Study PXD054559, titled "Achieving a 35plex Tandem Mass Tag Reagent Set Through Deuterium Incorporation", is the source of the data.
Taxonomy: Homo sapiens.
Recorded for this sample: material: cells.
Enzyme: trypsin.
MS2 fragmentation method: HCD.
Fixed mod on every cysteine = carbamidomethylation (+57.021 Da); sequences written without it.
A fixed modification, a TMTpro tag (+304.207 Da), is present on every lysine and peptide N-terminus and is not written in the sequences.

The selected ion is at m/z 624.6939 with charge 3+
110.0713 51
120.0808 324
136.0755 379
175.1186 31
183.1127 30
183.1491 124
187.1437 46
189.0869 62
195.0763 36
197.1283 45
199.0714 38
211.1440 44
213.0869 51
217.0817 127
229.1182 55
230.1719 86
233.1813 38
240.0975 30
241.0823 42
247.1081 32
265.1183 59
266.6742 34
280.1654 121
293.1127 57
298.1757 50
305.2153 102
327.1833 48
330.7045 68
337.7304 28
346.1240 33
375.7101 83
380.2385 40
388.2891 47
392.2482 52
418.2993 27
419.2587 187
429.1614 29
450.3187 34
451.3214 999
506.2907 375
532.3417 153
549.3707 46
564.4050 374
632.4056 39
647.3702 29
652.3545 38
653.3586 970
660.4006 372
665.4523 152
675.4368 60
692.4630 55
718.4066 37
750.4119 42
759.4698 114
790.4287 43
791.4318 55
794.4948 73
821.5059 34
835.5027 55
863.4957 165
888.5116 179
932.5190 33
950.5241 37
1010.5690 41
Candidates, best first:
1. NLQVEYEQLK [99%]
Modifications: only the fixed ones | Calculated monoisotopic mass: 1871.0650 Da | Mass error: -2.7 ppm | Matched intensity: 44% | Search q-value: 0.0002 | Protein: Utrophin (UTRN, P46939) | Protein positions: 3276-3285 | Order not fixed by the main ion series: none
Assignments: 451.3214 (y1), 136.0755 (imm Y), 564.4050 (y2), 660.4006 (b3), 419.2587 (b1), 888.5116 (b5), 532.3417 (b2), 759.4698 (b4), 305.2153 (tag ion), 675.4368 (y3-17), 265.1183 (int. EY-28), 293.1127 (int. EY), 229.1182 (int. VE), 692.4630 (y3), 632.4056 (a3), 718.4066 (y9-18^2), 821.5059 (y4)